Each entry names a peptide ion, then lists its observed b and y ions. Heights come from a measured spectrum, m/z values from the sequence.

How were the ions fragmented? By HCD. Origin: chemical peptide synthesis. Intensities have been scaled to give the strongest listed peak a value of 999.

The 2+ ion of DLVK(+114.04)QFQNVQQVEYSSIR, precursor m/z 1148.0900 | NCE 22
[1920.945 40] b15
[1833.913 100] b14
[1725.855 190] y14
[1670.850 100] b13
[1597.797 290] y13
[1541.807 240] b12
[1450.729 290] y12
[1442.739 140] b11
[1322.670 370] y11
[1314.680 180] b10
[1208.627 200] y10
[1186.621 390] b9
[1109.559 689] y9
[1090.577 140] y17++
[1087.553 110] b8
[1034.035 280] y16++
[984.500 999] y15++
[981.500 320] y8
[973.510 260] b7
[853.441 280] y7
[845.452 200] b6
[754.373 629] y6
[698.383 210] b5
[625.330 340] y5
[570.325 210] b4
[462.267 320] y4
[375.235 130] y3
[328.187 70] b3
[288.203 40] y2
[229.118 60] b2
[175.119 130] y1

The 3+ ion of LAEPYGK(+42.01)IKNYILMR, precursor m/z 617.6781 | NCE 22
[869.471 200] y14++
[833.953 430] y13++
[809.434 20] y6
[769.432 999] y12++
[720.905 30] y11++
[639.374 40] y10++
[532.328 10] y4
[525.810 10] y8++
[469.268 10] y7++
[419.243 30] y3
[314.171 100] b3
[185.128 210] b2

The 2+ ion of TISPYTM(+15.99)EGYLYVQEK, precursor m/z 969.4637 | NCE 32
[1723.788 80] y14
[1636.756 180] y13
[1539.704 170] y12
[1376.640 549] y11
[1275.593 410] y10
[1128.557 619] y9
[999.515 779] y8
[942.493 190] y7
[862.398 220] y14++
[818.882 999] y13++
[810.370 150] b7
[779.430 400] y6
[770.355 60] y12++
[688.824 60] y11++
[666.346 679] y5
[503.282 659] y4
[404.214 579] y3
[399.224 40] b4
[302.171 190] b3
[276.155 320] y2
[215.139 589] b2
[147.113 190] y1

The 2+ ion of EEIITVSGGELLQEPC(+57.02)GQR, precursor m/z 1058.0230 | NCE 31
[1630.785 102] y15
[1529.738 125] y14
[1430.669 624] y13
[1343.637 386] y12
[1286.616 159] y11
[1229.594 57] y10
[1100.552 272] y9
[1015.494 45] b10
[987.468 307] y8
[874.384 420] y7
[746.325 340] y6
[617.282 999] y5
[586.308 114] b5
[485.261 114] b4
[372.177 522] b3
[360.199 57] y3
[259.092 522] b2
[175.119 136] y1

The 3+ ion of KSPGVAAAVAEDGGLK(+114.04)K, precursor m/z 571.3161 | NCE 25
[1101.590 30] y10
[1096.563 20] b12
[1030.553 60] y9
[981.536 100] b11
[931.484 549] y8
[860.447 659] y7
[852.494 340] b10
[792.423 120] y16++
[783.418 80] b16++
[781.457 679] b9
[748.907 250] y15++
[731.405 999] y6
[682.388 869] b8
[622.336 20] y12++
[616.378 170] y5
[611.351 190] b7
[605.807 20] b14++
[559.356 130] y4
[548.785 50] b12++
[540.314 60] b6
[515.780 120] y9++
[502.335 20] y3
[491.272 110] b11++
[469.277 50] b5
[466.246 250] y8++
[430.727 120] y7++
[426.751 230] b10++
[391.232 340] b9++
[389.251 100] y2
[370.208 20] b4
[366.206 150] y6++
[341.698 370] b8++
[313.187 20] b3
[308.692 50] y5++
[306.179 110] b7++
[270.661 20] b6++
[216.134 70] b2
[157.097 20] b3++
[147.113 90] y1